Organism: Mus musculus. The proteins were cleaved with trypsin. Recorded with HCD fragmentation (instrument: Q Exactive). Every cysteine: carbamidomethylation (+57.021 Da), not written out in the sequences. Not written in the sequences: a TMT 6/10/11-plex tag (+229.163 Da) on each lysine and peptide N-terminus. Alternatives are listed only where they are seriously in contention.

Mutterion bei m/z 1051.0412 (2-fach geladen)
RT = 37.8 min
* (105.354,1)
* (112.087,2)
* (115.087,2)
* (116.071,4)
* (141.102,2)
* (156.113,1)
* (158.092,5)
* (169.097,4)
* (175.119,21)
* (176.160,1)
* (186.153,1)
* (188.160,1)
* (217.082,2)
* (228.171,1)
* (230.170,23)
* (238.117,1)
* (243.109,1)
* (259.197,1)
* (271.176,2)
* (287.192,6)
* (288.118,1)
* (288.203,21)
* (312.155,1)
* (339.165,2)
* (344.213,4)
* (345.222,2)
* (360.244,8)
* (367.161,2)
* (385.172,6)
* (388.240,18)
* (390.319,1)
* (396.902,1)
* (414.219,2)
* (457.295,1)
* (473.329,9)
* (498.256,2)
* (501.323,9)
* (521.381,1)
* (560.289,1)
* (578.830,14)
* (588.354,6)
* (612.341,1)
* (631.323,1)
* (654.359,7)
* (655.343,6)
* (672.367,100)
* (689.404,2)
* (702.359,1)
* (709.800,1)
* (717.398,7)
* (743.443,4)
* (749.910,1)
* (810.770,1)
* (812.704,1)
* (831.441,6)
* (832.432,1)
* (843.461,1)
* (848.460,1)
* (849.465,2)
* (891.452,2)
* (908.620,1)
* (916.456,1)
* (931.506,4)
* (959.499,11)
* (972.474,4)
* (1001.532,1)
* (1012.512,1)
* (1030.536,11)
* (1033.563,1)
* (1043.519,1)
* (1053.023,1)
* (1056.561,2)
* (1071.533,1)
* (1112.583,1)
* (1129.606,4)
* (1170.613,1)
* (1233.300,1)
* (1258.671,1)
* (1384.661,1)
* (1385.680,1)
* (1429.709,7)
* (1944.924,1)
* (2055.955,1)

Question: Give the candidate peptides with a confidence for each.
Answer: GTISENQAVGAGDPASELR (confident, 99%)

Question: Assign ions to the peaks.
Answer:
y1	175.119
y2	288.203
y6	672.367
y10	972.474
y11	1071.533
b1	287.192
b2	388.240
b3	501.323
b4	588.354
b5	717.398
b6	831.441
b7	959.499
b8	1030.536
b9	1129.606
b13	1429.709
y1-NH3	158.092
y2-NH3	271.176
y6-H2O	654.359
y6-NH3	655.343
b9-NH3	1112.583
a1	259.197
a2	360.244
a3	473.329
a5	689.404
a7	931.506
internal PA-CO	141.102
internal PA	169.097
internal SE	217.082
internal NQ	243.109
internal ASE	288.118
internal PASE	385.172
internal PASEL	498.256
imm. R-NH3	112.087
intact tag	230.170

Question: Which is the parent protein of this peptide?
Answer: dCTP pyrophosphatase 1 (Dctpp1, Q9QY93), residues 147 to 165.

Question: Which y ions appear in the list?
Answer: y1, y2, y6, y10 and y11.

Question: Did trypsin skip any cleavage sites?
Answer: The peptide contains none.